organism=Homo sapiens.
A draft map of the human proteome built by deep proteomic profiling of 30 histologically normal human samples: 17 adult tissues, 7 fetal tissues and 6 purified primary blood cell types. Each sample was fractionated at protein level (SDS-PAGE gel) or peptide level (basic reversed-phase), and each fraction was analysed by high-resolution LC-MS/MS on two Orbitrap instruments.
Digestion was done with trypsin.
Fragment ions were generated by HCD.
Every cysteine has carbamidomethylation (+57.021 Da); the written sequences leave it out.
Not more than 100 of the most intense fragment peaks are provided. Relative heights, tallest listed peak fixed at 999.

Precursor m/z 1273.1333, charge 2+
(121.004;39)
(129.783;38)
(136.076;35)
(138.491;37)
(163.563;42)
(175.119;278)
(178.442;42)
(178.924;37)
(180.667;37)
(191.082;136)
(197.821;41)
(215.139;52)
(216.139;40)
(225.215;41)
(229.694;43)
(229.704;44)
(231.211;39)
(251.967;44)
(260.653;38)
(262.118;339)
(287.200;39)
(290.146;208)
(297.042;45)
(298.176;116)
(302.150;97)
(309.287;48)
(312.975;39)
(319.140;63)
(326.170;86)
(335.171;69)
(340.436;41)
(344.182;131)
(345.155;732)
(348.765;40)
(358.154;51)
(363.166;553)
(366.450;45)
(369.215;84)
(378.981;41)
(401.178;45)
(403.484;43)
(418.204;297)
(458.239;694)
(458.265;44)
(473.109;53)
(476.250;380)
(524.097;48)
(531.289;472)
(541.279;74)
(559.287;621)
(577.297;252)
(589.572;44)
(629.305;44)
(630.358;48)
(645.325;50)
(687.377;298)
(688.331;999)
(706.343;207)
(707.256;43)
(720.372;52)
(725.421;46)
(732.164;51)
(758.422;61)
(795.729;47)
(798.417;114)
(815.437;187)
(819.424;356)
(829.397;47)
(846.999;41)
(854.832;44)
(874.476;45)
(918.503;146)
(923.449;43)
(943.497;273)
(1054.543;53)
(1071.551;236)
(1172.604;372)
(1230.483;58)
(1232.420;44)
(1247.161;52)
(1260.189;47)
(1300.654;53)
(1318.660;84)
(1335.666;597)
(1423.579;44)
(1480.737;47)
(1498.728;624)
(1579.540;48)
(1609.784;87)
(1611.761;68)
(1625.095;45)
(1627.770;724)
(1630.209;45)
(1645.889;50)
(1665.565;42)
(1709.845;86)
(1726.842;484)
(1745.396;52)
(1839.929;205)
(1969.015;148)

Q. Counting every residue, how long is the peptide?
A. Its length is 21 residues.

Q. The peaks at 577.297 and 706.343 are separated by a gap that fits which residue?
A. A gap of 129.046 fits glutamate (E), residue mass 129.043.

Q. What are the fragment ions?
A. 175.119 = y1, 290.146 = y2, 418.204 = y3, 531.289 = y4, 630.358 = y5, 687.377 = y6, 815.437 = y7, 943.497 = y8, 1071.551 = y9, 1172.604 = y10, 1335.666 = y11, 1498.728 = y12, 1627.770 = y13, 1726.842 = y14, 1839.929 = y15, 191.082 = b1, 262.118 = b2, 363.166 = b3, 476.250 = b4, 577.297 = b5, 706.343 = b6, 819.424 = b7, 401.178 = y3-NH3, 798.417 = y7-NH3, 345.155 = b3-H2O, 458.239 = b4-H2O, 559.287 = b5-H2O, 688.331 = b6-H2O, 335.171 = a3, 215.139 = int TL, 326.170 = int LTE-H2O, 344.182 = int LTE, 136.076 = imm. Y

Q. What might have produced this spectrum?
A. (carb)-FATLTELVEYYTQQQGVLQDR
Match confidence: 99%